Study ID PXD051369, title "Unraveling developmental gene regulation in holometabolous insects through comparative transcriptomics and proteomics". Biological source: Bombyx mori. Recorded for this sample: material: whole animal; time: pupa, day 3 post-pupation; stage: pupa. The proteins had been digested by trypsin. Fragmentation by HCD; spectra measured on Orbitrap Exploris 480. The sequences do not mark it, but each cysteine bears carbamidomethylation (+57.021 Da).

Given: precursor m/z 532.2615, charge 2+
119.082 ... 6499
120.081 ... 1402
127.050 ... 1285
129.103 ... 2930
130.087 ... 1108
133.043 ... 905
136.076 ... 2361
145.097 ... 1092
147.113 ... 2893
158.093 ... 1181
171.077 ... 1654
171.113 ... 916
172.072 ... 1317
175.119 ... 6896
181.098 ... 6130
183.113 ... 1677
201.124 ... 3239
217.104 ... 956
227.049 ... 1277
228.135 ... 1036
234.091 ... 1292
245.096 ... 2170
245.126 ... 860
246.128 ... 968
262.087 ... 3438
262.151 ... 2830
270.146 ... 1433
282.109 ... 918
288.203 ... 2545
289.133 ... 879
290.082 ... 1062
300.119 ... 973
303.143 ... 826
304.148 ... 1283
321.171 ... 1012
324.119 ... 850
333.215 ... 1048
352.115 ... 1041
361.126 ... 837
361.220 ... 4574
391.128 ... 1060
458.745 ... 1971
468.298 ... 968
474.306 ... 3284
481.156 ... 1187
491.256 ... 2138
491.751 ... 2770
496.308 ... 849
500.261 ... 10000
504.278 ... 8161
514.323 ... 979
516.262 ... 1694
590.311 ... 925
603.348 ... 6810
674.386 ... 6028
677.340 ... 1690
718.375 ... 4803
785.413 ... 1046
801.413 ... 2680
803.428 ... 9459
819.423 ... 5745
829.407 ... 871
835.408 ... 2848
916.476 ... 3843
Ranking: {"M[Oxidation]PTDEIVSR": 0.99}
PTMs: oxidation on M1 | Formula: C43H74N12O17S | Monoisotopic mass: 1062.5016 Da | Cleavages seen: 8 of 8 | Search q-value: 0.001 | Species: Bombyx mori | Residues the ladder does not order: none
Peaks accounted for: 158.093 y1-NH3, 175.119 y1, 181.098 b2-CH4SO, 217.104 a2, 245.096 b2, 245.126 y2-NH3, 262.151 y2, 361.220 y3, 458.745 y8^2, 474.306 y4, 500.261 parent-CH4SO^2, 603.348 y5, 718.375 y6, 801.413 y7-H2O, 819.423 y7, 916.476 y8